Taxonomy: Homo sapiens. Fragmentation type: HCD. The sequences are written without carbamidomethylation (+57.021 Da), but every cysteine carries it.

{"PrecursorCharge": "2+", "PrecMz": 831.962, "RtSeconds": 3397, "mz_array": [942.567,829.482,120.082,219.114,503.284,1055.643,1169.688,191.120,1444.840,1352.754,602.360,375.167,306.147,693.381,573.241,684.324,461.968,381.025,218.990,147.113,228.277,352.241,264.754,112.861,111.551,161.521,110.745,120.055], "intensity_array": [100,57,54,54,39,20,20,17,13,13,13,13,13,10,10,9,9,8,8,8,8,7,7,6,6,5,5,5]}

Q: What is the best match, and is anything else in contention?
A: FASSTNILNLVDQLK - 99%

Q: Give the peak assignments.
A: 147.113 = y1; 503.284 = y4; 829.482 = y7; 942.567 = y8; 1055.643 = y9; 1169.688 = y10; 219.114 = b2; 306.147 = b3; 375.167 = b4-H2O; 191.120 = a2; 120.082 = F immonium

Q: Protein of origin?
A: Non-structural maintenance of chromosomes element 1 homolog (NSMCE1, Q8WV22), residues 123 to 137.